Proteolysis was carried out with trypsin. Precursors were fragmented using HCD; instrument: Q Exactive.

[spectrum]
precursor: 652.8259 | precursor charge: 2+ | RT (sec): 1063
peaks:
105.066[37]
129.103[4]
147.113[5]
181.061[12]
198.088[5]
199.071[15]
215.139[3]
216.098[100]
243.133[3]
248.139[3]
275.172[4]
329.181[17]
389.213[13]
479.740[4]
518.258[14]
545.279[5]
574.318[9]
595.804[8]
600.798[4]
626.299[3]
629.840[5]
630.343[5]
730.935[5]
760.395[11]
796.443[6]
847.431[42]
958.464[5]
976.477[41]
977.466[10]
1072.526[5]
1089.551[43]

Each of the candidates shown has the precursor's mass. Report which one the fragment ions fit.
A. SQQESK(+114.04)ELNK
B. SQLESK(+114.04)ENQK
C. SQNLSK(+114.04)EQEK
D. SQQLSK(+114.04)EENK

B, sequence SQLESK(+114.04)ENQK.

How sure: firm, 99%
Fragment annotation: y1-H2O 129.10, y1 147.11, b2-H2O 198.09, b2-NH3 199.07, LE-CO internal 215.14, b2 216.10, LE internal 243.13, y2 275.17, b3 329.18, y3 389.21, y7-H2O++ 479.74, y4 518.26, y8++ 545.28, y9-NH3++ 600.80, y5 760.40, y6 847.43, y7-H2O 958.46, y7 976.48, y8-NH3 1072.53, y8 1089.55